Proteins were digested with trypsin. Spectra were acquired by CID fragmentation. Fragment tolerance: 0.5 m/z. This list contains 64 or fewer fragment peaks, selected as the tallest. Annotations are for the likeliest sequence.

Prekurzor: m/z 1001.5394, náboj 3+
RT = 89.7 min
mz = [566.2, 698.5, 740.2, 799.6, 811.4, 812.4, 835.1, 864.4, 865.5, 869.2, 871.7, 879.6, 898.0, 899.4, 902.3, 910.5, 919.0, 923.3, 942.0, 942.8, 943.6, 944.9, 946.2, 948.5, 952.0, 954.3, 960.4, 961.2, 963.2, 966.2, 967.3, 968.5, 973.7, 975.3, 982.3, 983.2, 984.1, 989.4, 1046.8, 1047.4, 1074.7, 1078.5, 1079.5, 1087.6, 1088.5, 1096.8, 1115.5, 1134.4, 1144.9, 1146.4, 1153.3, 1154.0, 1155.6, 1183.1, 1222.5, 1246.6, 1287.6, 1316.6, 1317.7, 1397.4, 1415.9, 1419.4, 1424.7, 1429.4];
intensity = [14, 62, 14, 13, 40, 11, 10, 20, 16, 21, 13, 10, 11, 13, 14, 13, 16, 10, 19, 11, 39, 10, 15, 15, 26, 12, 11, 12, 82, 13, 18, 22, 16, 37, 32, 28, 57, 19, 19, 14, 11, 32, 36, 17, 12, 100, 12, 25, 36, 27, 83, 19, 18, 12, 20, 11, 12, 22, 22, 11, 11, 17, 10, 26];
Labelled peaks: 698.5 is y6, 811.4 is y7 +I, 910.5 is y8 +V, 1316.6 is y12, 963.2 is y18(2+), 1155.6 is y22(2+), 1078.5 is b10, 1246.6 is b12 +PA, 975.3 is b18(2+), 1096.8 is b21(2+) +SGV, 1153.3 is b22(2+) +I, 1087.6 is b21-H2O(2+), 812.4 is y7 isotope, 1317.7 is y12 isotope
Interpretation: HEITVIGDNVPAPITEFDSGVIPLDILK
Reliability: 0.90
Other contenders: -
PTMs: none; Calculated mass: 3001.6012 Da; Mass error: -1.6 ppm; Share of listed intensity explained: 38%; Bond coverage: 8 of 27